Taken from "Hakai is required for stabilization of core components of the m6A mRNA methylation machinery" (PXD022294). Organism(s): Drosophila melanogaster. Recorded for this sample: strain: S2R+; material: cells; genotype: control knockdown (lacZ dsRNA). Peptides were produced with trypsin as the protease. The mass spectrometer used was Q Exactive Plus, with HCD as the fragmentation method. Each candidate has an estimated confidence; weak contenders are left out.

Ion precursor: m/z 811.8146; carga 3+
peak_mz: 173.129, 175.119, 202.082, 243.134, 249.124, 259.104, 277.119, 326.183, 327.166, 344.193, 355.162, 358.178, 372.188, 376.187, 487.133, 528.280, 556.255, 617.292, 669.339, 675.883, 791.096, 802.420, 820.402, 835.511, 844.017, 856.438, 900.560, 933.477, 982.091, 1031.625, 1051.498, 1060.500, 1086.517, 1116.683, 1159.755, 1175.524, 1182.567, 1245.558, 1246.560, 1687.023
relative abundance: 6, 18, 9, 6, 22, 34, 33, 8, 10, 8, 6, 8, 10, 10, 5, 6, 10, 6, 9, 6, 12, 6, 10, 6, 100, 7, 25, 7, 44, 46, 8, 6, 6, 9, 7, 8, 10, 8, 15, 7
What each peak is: 175.119 [y1+] | 1159.755 [y10+] | 1687.023 [y16+] | 844.017 [y16++] | 900.560 [y17++] | 982.091 [y18++] | 1031.625 [y19++] | 1116.683 [y21++] | 202.082 [b2+] | 259.104 [b3+] | 372.188 [b4+] | 835.511 [y16-NH3++] | 355.162 [b4-NH3+] | 617.292 [b6-NH3+] | 344.193 [a4+] | 249.124 [TF internal] | 528.280 [PTGSGK internal]
Ranked matches:
- SNGIVYLPTGSGKTFVAILVLKR (0.90)
Precursor error: +2.7 ppm
Bonds covered: 8 of 22
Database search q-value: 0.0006
Observed mass: 2432.422 Da